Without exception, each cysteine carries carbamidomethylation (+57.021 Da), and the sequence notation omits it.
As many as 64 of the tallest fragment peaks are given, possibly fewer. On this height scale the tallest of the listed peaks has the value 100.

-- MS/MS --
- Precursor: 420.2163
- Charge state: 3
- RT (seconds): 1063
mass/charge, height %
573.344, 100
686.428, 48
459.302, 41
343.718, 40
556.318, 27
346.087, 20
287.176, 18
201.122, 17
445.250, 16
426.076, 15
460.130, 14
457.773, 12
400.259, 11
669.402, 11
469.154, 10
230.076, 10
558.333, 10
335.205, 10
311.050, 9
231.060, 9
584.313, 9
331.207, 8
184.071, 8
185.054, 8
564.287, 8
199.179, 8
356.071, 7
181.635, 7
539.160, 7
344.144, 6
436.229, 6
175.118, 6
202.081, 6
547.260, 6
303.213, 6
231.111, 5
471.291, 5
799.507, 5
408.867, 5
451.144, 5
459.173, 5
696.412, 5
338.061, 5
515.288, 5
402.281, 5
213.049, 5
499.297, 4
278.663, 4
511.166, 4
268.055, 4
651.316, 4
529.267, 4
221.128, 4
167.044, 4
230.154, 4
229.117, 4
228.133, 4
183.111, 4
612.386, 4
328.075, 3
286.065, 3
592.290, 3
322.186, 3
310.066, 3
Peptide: NDDDIINGVRK, 0.99
Chemical formula: C51H87N17O20 | Calculated mass: 1257.6313 Da | Cleavages seen: 8 of 10 | From protein: Vacuolar protein 8 (VAC8, P39968) | Location: 505-515 | Protein's organism: Saccharomyces cerevisiae
Fragment matches:
303.213 y2
402.281 y3
459.302 y4
230.154 y4++
573.344 y5
287.176 y5++
686.428 y6
343.718 y6++
799.507 y7
400.259 y7++
457.773 y8++
515.288 y9++
230.076 b2
460.130 b4
556.318 y5-NH3
278.663 y5-NH3++
669.402 y6-NH3
335.205 y6-NH3++
564.287 y10-NH3++
213.049 b2-NH3
328.075 b3-NH3
202.081 a2
201.122 internal-DI-CO
228.133 internal-IN
229.117 internal-DI
231.060 internal-DD
344.144 internal-DDI
346.087 internal-DDD
459.173 internal-DDDI

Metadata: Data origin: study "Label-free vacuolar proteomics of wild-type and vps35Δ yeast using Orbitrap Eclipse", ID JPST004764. Species sampled: Saccharomyces cerevisiae. Sample conditions: strain: BY4741; material: isolated vacuoles; genotype: vps35 deletion; time: stationary phase. Proteins were proteolysed with trypsin. Fragmentation by HCD; spectra measured on Orbitrap Eclipse.